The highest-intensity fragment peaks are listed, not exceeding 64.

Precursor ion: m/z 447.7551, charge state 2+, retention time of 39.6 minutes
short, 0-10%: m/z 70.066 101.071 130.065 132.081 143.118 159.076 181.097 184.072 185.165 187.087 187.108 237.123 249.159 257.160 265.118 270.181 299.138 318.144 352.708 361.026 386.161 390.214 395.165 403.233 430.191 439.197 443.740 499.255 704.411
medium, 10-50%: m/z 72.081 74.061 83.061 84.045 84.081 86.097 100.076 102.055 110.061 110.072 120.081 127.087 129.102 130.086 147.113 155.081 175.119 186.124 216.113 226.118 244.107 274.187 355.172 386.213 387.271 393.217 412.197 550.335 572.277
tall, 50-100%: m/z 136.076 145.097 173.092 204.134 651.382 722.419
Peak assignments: y1 +R = 175.119 | y2 +V = 274.187 | y3 +I = 387.271 | y4 +Y = 550.335 | y5 +T = 651.382 | y6 +A = 722.419 | b2 +AT = 173.092 | y2-NH3 = 257.160 | y6-H2O = 704.411 | y6-H2O++ = 352.708 | y7-H2O++ = 403.233 | b2-H2O = 155.081 | b3-H2O = 226.118 | a2 = 145.097 | internal TY-CO = 237.123 | internal TY = 265.118 | V immonium = 72.081 | T immonium = 74.061 | L/I immonium = 86.097 | Y immonium = 136.076
First choice: ATATYIVR
Match confidence: very strong, 99%
Chemical formula: C40H67N11O12 | Error: -1.6 ppm | Explained intensity: 51% | Backbone bonds with an ion: 6 of 7 | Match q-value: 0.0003 | Species: Segatella baroniae

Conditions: The sample under study is from Segatella baroniae B14. Recorded for this sample: strain: B14; material: cells; medium: M2-B. The protease here was trypsin. MS/MS on Q Exactive HF, fragmentation by HCD.